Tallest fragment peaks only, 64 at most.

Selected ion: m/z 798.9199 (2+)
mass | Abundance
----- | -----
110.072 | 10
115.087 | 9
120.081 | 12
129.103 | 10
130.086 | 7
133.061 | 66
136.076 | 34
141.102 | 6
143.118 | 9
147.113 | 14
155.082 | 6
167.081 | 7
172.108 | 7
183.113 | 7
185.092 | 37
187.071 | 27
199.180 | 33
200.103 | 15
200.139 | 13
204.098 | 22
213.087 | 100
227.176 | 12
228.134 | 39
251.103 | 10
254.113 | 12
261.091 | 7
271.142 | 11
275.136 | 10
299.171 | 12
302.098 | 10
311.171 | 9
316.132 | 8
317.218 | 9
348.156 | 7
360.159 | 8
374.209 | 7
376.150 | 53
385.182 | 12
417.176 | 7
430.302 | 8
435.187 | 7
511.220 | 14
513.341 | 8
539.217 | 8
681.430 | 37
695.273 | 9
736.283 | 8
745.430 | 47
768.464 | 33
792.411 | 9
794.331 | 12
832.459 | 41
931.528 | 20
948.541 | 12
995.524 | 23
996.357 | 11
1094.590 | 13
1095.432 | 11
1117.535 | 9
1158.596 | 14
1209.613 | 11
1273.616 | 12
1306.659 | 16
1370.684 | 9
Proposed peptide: ILPDYYSPAM[Oxidation]LGLK
P(correct): 0.99
Other candidates: none in contention
PTMs: oxidation on M10 | Chemical formula: C75H117N15O21S | Precursor mass error: -1.0 ppm | Share of listed intensity explained: 43% | Cleavages seen: 9 of 13 | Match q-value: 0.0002 | From protein: Growth hormone-regulated TBC protein 1 (GRTP1, Q5TC63) | Position in protein: 185-198 | Observed mass: 1595.825 Da
Fragment assignments:
- y1-H2O, 129.103
- y1-NH3, 130.086
- Y immonium, 136.076
- y1, 147.113
- a2, 199.180
- b2, 227.176
- internal PAM[Oxidation], 316.132
- y3, 317.218
- internal YSP, 348.156
- internal PDY, 376.150
- y4, 430.302
- internal YYSP, 511.220
- y5-CH4SO, 513.341
- internal PDYY, 539.217
- y7-CH4SO, 681.430
- y7, 745.430
- y8-CH4SO, 768.464
- y8, 832.459
- y9-CH4SO, 931.528
- y9, 995.524
- y10-CH4SO, 1094.590
- y10, 1158.596
- y11-CH4SO, 1209.613
- y11, 1273.616

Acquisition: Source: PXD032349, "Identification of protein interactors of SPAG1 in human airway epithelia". Sampled organism(s): Homo sapiens. Enzymatic digestion was performed using trypsin. Instrument used: Q Exactive HF. Fragmentation used: HCD.